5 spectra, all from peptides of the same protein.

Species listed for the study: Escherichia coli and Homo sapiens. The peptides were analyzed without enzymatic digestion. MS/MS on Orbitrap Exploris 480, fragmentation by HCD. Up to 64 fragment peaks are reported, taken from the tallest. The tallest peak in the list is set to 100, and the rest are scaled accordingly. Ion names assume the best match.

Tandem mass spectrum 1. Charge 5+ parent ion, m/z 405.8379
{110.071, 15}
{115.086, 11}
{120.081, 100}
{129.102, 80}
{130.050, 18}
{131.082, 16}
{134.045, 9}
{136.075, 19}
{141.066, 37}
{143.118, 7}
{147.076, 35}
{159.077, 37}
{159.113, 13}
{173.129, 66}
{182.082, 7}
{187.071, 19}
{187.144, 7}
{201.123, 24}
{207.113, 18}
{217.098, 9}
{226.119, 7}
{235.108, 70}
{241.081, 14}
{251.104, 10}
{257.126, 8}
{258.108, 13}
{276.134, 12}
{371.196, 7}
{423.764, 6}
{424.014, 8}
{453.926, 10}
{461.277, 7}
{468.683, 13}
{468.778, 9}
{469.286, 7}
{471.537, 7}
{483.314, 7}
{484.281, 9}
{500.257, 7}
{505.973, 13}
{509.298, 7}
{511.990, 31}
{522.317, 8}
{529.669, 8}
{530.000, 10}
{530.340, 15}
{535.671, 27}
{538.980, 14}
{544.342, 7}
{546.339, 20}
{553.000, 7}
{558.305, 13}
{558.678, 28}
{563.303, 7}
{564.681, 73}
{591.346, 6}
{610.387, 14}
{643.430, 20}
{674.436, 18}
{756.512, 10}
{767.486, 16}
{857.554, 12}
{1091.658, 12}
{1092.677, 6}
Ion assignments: 530.340 -> y_4; 643.430 -> y_5; 756.512 -> y_6; 857.554 -> y_7; 1091.658 -> y_9; 546.339 -> y_9^2+; 610.387 -> y_10^2+; 674.436 -> y_11^2+; 767.486 -> y_13^2+; 511.990 -> y_13^3+; 535.671 -> y_14^3+; 564.681 -> y_15^3+; 187.071 -> b_2; 129.102 -> y_1-H2O; 159.077 -> a_2; 110.071 -> imm H; 120.081 -> imm F
Rank 1: ADFSASVKKPHTLLQRVK
Chance of being right: 99%

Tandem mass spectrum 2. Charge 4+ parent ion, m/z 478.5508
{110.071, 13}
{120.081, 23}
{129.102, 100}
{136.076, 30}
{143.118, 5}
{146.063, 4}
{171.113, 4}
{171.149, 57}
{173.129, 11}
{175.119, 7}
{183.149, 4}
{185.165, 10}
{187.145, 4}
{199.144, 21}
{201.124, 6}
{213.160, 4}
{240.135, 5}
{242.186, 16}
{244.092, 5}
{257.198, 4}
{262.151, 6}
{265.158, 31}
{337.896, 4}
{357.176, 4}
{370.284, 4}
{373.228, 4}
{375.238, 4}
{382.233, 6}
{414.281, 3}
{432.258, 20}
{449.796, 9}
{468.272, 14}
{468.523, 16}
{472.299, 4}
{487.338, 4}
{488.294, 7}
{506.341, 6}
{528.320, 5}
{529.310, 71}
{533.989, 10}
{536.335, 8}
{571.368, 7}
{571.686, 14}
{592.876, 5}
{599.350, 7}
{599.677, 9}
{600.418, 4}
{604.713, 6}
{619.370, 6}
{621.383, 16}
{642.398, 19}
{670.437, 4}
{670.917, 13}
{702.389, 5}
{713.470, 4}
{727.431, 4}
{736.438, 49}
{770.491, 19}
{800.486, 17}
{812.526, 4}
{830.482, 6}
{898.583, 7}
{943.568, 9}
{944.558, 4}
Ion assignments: 175.119 -> y_1; 262.151 -> y_2; 375.238 -> y_3; 432.258 -> y_4; 529.310 -> y_5; 265.158 -> y_5^2+; 642.398 -> y_6; 770.491 -> y_7; 898.583 -> y_8; 449.796 -> y_8^2+; 506.341 -> y_9^2+; 337.896 -> y_9^3+; 621.383 -> y_11^2+; 670.917 -> y_12^2+; 736.438 -> y_13^2+; 800.486 -> y_14^2+; 533.989 -> y_14^3+; 571.686 -> y_15^3+; 604.713 -> y_16^3+; 199.144 -> b_2; 571.368 -> b_5; 670.437 -> b_6; 727.431 -> y_13-H2O^2+; 171.149 -> a_2; 143.118 -> int GI-CO; 171.113 -> int GI; 173.129 -> int VT-CO; 185.165 -> int VL-CO; 201.124 -> int VT; 213.160 -> int VL; 242.186 -> int LK; 257.198 -> int KK; 370.284 -> int IKK; 373.228 -> int LKM; 472.299 -> int VLKM
Rank 1: VVLKMVTEIKKIPGISR
Chance of being right: 99%

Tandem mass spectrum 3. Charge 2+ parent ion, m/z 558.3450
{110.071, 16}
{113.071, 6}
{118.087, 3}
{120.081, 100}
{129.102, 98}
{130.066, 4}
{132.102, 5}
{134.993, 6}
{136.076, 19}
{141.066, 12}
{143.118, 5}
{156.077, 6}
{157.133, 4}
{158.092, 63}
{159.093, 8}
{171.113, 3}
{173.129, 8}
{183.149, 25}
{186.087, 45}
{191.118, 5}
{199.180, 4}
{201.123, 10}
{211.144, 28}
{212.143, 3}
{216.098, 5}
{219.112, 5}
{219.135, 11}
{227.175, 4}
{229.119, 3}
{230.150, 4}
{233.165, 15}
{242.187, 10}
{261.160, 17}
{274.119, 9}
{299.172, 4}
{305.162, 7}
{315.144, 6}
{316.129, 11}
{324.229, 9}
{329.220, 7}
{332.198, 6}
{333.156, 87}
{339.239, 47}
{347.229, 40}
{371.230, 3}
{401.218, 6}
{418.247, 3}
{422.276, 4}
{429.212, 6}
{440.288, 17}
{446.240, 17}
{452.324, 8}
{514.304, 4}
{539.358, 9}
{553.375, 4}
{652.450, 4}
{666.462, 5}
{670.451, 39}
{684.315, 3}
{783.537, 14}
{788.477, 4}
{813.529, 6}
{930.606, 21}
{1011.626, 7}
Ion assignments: 118.087 -> y_1; 219.135 -> y_2; 347.229 -> y_3; 670.451 -> y_6; 783.537 -> y_7; 930.606 -> y_8; 186.087 -> b_2; 333.156 -> b_3; 446.240 -> b_4; 201.123 -> y_2-H2O; 329.220 -> y_3-H2O; 539.358 -> y_5-H2O; 315.144 -> b_3-H2O; 316.129 -> b_3-NH3; 429.212 -> b_4-NH3; 158.092 -> a_2; 305.162 -> a_3; 418.247 -> a_4; 183.149 -> int LP-CO; 191.118 -> int AF-CO; 199.180 -> int LL-CO; 211.144 -> int LP; 219.112 -> int AF; 227.175 -> int LL; 230.150 -> int KT; 233.165 -> int FL-CO; 242.187 -> int IK; 261.160 -> int FL; 324.229 -> int LLP; 332.198 -> int AFL; 339.239 -> int PIK; 440.288 -> int PIKT; 452.324 -> int LPIK; 120.081 -> imm F
Rank 1: NAFLLPIKTV
Chance of being right: 99%

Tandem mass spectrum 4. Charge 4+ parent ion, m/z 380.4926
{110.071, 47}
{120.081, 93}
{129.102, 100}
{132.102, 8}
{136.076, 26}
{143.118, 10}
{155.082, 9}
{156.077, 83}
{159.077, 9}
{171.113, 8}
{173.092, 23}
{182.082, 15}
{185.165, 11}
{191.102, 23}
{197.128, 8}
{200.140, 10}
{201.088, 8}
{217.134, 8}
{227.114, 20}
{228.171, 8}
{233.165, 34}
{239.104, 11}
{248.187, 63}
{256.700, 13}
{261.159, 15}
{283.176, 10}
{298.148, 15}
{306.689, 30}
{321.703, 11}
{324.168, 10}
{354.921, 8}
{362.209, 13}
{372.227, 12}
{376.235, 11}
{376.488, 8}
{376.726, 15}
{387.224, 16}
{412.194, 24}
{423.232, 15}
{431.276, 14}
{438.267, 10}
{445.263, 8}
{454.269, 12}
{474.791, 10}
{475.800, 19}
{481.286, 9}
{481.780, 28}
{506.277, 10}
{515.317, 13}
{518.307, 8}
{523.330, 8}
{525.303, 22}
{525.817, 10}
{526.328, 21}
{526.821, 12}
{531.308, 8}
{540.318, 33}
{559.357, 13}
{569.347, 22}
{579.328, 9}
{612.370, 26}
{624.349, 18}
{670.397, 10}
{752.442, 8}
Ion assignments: 156.077 -> y_1; 227.114 -> y_2; 298.148 -> y_3; 412.194 -> y_4; 624.349 -> y_6; 752.442 -> y_7; 376.726 -> y_7^2+; 129.102 -> b_2^2+; 481.780 -> y_9-NH3^2+; 376.235 -> parent-NH3^4+; 110.071 -> imm H; 376.488 -> parent-NH3^4+ M+1
Rank 1: KKLGIQVKVINAAH
Chance of being right: 99%

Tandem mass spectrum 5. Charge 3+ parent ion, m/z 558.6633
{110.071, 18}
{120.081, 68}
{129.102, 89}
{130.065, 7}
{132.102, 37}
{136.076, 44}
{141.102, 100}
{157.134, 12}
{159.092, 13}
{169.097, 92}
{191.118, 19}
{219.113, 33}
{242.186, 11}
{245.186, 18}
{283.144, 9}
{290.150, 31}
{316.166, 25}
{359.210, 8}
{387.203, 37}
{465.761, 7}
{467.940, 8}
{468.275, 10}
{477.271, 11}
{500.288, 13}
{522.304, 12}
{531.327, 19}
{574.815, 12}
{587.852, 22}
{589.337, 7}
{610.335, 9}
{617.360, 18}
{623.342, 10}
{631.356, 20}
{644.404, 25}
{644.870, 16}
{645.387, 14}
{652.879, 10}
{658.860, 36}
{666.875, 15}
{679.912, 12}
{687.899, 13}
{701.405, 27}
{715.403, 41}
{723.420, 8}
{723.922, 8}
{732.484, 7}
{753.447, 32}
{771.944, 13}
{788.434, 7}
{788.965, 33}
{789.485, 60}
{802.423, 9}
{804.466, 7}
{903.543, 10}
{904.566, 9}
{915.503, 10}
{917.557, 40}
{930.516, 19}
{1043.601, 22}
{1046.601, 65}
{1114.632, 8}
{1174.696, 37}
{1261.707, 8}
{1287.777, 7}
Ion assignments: 132.102 -> y_1; 245.186 -> y_2; 732.484 -> y_6; 917.557 -> y_8; 1046.601 -> y_9; 1174.696 -> y_10; 587.852 -> y_10^2+; 1287.777 -> y_11; 679.912 -> y_12^2+; 753.447 -> y_13^2+; 788.965 -> y_14^2+; 169.097 -> b_2; 316.166 -> b_3; 387.203 -> b_4; 500.288 -> b_5; 623.342 -> b_11^2+; 658.860 -> b_12^2+; 715.403 -> b_13^2+; 771.944 -> b_14^2+; 141.102 -> a_2; 359.210 -> a_4; 191.118 -> int AF-CO; 219.113 -> int AF; 242.186 -> int IK; 290.150 -> int AFA; 120.081 -> imm F
Rank 1: PAFAIKEQGFRAIII
Chance of being right: 99%

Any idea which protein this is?
GMP synthase [glutamine-hydrolyzing] (GMPS, P49915, Homo sapiens).

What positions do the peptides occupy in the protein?
PAFAIKEQGFRAIII (60-74), KKLGIQVKVINAAH (288-301), ADFSASVKKPHTLLQRVK (470-487), NAFLLPIKTV (508-517), VVLKMVTEIKKIPGISR (661-677).

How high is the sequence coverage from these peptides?
11% (74 of 693 residues).